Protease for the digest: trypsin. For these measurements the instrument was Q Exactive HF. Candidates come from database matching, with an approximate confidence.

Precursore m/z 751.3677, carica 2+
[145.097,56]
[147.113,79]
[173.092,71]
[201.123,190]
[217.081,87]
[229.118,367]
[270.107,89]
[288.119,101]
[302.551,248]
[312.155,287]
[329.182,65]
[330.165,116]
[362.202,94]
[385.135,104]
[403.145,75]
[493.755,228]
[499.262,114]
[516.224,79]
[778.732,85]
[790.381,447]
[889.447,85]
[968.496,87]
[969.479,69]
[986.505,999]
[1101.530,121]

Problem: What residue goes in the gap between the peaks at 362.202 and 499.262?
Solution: Gap: 137.060 | Match: histidine (H) | Residue mass: 137.059

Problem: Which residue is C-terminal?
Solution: Lysine, i.e. K.

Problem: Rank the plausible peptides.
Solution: IDTADPVYQHSQK (confidence 99%)

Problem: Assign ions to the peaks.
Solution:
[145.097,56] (internal TA-CO)
[147.113,79] (y1+)
[173.092,71] (internal TA)
[201.123,190] (a2+)
[217.081,87] (internal DT)
[229.118,367] (b2+)
[270.107,89] (internal DTA-H2O)
[288.119,101] (internal DTA)
[302.551,248] (n/a)
[312.155,287] (b3-H2O+)
[329.182,65] (n/a)
[330.165,116] (b3+)
[362.202,94] (y3+)
[385.135,104] (n/a)
[403.145,75] (internal DTAD)
[493.755,228] (y8++)
[499.262,114] (y4+)
[516.224,79] (b5+)
[778.732,85] (n/a)
[790.381,447] (y6+)
[889.447,85] (y7+)
[968.496,87] (y8-H2O+)
[969.479,69] (y8-NH3+)
[986.505,999] (y8+)
[1101.530,121] (y9+)